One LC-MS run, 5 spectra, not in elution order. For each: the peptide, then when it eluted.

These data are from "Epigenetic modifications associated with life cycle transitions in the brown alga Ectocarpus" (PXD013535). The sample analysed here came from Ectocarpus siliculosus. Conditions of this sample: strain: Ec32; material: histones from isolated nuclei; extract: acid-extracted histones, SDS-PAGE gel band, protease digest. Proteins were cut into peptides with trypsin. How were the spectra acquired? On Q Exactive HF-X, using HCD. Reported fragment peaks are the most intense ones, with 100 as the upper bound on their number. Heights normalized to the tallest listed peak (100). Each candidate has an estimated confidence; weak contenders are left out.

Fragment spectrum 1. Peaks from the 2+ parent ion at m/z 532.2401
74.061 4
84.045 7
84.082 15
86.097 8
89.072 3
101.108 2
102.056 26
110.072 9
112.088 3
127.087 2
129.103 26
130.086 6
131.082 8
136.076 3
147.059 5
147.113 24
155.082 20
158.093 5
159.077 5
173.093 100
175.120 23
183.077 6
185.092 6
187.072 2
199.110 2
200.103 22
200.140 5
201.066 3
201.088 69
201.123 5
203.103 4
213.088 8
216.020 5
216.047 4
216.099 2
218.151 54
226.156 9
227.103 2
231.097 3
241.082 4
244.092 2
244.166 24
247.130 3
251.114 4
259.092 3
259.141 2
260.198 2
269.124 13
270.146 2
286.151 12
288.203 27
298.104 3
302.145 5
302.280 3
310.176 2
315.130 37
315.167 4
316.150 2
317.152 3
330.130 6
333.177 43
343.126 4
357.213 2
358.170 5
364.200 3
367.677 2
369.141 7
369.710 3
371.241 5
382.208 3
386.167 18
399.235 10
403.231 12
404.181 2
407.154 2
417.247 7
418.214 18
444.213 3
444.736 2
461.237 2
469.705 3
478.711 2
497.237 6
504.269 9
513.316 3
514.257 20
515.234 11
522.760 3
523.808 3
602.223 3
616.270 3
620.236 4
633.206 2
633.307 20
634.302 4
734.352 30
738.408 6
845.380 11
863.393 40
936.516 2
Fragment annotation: 147.113 = y1; 244.166 = y2; 418.214 = y3; 633.307 = y5; 317.152 = y5^2; 734.352 = y6; 367.677 = y6^2; 863.393 = y7; 201.088 = b2; 330.130 = b3; 129.103 = y1-H2O; 130.086 = y1-NH3; 226.156 = y2-H2O; 515.234 = y4-NH3; 845.380 = y7-H2O; 183.077 = b2-H2O; 173.093 = a2; 74.061 = Imm-T; 84.045 = Imm-E-H2O; 84.082 = Imm-K-NH3; 101.108 = Imm-K; 102.056 = Imm-E
Candidate peptides:
1. AEETTNC[Propionamide]PK (confidence 90%)
RT: 17.9 min

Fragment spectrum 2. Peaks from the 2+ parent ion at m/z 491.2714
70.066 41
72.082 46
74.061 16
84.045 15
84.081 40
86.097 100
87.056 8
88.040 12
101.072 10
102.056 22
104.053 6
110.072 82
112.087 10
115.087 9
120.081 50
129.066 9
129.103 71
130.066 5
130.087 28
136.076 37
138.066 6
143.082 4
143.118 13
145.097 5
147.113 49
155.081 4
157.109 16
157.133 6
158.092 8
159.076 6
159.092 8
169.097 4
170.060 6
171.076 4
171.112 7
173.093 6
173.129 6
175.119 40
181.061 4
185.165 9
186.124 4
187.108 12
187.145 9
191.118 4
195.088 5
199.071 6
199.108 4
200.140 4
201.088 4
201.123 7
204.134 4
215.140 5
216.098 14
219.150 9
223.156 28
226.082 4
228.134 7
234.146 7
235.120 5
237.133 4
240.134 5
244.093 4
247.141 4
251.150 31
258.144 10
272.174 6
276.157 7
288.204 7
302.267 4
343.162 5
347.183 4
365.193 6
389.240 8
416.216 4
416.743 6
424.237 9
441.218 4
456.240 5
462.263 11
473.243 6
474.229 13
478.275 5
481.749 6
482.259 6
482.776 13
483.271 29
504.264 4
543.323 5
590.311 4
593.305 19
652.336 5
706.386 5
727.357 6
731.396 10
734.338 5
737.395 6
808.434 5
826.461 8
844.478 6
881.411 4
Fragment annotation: 147.113 = y1; 276.157 = y2; 389.240 = y3; 504.264 = y4; 731.396 = y6; 844.478 = y7; 251.150 = b2; 365.193 = b3; 478.275 = b4; 593.305 = b5; 706.386 = b6; 129.103 = y1-H2O; 130.087 = y1-NH3; 258.144 = y2-H2O; 826.461 = y7-H2O; 347.183 = b3-H2O; 223.156 = a2; 343.162 = int. NLD; 84.081 = Imm-K-NH3; 86.097 = Imm-L/I; 87.056 = Imm-N; 88.040 = Imm-D; 110.072 = Imm-H
Candidate peptides:
1. HLNLDLQ[Deamidated]K (confidence 99%)
RT: 36.2 min

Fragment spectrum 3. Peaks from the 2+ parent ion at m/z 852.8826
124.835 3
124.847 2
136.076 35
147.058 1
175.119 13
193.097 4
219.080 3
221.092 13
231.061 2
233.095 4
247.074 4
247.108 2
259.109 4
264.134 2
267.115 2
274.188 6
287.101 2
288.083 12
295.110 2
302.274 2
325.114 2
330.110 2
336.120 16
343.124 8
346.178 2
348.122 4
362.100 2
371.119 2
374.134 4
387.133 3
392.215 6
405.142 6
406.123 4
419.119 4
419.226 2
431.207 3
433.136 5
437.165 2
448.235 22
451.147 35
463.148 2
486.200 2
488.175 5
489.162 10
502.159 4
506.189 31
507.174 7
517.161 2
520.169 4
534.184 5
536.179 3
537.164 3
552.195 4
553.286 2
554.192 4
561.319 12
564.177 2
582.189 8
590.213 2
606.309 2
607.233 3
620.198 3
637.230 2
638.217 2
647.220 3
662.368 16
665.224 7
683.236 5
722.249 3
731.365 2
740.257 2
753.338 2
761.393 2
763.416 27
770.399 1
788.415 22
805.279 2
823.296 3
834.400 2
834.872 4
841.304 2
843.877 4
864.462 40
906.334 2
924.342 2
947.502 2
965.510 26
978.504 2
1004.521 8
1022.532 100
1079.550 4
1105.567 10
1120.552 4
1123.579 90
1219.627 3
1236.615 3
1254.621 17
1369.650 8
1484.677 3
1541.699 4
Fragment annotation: 175.119 = y1; 274.188 = y2; 448.235 = y3; 561.319 = y4; 662.368 = y5; 763.416 = y6; 864.462 = y7; 965.510 = y8; 1022.532 = y9; 1123.579 = y10; 1254.621 = y11; 1369.650 = y12; 1484.677 = y13; 1541.699 = y14; 221.092 = b2; 336.120 = b3; 451.147 = b4; 582.189 = b5; 683.236 = b6; 740.257 = b7; 841.304 = b8; 431.207 = y3-NH3; 947.502 = y8-H2O; 1004.521 = y9-H2O; 1105.567 = y10-H2O; 553.286 = y10-H2O^2; 1236.615 = y11-H2O; 433.136 = b4-H2O; 564.177 = b5-H2O; 665.224 = b6-H2O; 722.249 = b7-H2O; 823.296 = b8-H2O; 924.342 = b9-H2O; 193.097 = a2; 554.192 = a5; 843.877 = precursor-H2O^2; 219.080 = int. DM-CO; 231.061 = int. DD; 233.095 = int. MT; 247.074 = int. DM; 288.083 = int. GDD; 330.110 = int. DMT-H2O; 348.122 = int. DMT; 362.100 = int. DDM; 405.142 = int. DMTG; 463.148 = int. DDMT; 136.076 = Imm-Y
Candidate peptides:
1. YGDDMTGTTTTLC[Propionamide]VR (confidence 90%)
RT: 54.2 min

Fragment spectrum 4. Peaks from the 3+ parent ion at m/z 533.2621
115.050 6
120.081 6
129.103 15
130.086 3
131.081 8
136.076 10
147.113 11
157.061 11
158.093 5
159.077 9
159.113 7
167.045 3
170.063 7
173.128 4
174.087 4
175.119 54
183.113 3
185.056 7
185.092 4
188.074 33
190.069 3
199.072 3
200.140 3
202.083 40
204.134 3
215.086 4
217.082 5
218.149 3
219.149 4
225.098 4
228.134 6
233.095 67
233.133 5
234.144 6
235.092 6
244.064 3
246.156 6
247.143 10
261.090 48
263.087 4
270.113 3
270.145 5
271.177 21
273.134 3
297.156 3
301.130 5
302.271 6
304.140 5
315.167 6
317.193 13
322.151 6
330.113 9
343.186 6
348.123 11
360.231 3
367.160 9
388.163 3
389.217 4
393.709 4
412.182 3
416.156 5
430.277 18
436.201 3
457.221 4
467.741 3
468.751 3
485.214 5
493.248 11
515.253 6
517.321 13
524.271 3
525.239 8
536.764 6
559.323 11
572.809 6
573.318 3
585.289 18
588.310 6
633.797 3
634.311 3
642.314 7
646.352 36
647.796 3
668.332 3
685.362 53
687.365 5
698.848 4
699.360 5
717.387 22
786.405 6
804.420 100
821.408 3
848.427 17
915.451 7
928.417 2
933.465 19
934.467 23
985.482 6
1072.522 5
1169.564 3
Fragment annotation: 175.119 = y1; 389.217 = y3; 588.310 = y5; 685.362 = y6; 343.186 = y6^2; 848.427 = y7; 985.482 = y8; 493.248 = y8^2; 1072.522 = y9; 536.764 = y9^2; 1169.564 = y10; 585.289 = y10^2; 642.314 = y11^2; 698.848 = y12^2; 202.083 = b2; 315.167 = b3; 158.093 = y1-NH3; 668.332 = y6-NH3; 633.797 = y11-NH3^2; 185.056 = b2-NH3; 297.156 = b3-H2O; 412.182 = b4-NH3; 174.087 = a2; 304.140 = int. PSH-H2O; 322.151 = int. PSH; 388.163 = int. SHY; 485.214 = int. PSHY; 136.076 = Imm-Y
Candidate peptides:
1. SNLNPSHYPAQVDR (confidence 99%)
RT: 32.7 min

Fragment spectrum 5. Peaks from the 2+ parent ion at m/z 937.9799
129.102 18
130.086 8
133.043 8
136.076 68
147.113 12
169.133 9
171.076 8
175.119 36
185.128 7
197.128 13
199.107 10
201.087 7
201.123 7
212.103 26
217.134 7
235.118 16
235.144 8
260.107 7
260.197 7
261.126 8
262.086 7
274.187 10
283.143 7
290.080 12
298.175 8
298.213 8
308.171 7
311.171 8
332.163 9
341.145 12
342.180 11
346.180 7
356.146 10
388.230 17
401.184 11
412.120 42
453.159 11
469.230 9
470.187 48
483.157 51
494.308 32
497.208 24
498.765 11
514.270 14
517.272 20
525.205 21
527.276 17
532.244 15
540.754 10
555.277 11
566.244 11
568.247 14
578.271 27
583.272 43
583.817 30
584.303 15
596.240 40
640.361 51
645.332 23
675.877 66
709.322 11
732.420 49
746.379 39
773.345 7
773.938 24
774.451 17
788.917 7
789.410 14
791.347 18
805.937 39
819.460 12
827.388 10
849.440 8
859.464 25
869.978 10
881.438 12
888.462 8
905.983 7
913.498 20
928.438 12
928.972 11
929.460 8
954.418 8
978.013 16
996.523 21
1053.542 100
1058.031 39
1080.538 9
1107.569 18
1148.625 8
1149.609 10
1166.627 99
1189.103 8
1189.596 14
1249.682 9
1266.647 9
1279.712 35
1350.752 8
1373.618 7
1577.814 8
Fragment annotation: 175.119 = y1; 274.187 = y2; 388.230 = y3; 517.272 = y4; 645.332 = y5; 746.379 = y6; 859.464 = y7; 996.523 = y8; 498.765 = y8^2; 1053.542 = y9; 527.276 = y9^2; 1166.627 = y10; 583.817 = y10^2; 1279.712 = y11; 640.361 = y11^2; 1350.752 = y12; 675.877 = y12^2; 732.420 = y13^2; 805.937 = y14^2; 881.438 = y15^2; 412.120 = b3; 525.205 = b4; 596.240 = b5; 709.322 = b6; 1148.625 = y10-H2O; 1149.609 = y10-NH3; 773.938 = y14-CH4SO^2; 849.440 = y15-CH4SO^2; 532.244 = b5-CH4SO; 497.208 = a4; 568.247 = a5; 905.983 = precursor-CH4SO^2; 928.972 = precursor-H2O^2; 929.460 = precursor-NH3^2; 185.128 = int. LA; 261.126 = int. M[Oxidation]L; 298.213 = int. LAI; 308.171 = int. LGH; 332.163 = int. M[Oxidation]LA; 483.157 = int. C[Trioxidation]M[Oxidation]LA
Candidate peptides:
1. IC[Trioxidation]M[Oxidation]LAILGHITQENVR (confidence 90%)
RT: 78.6 min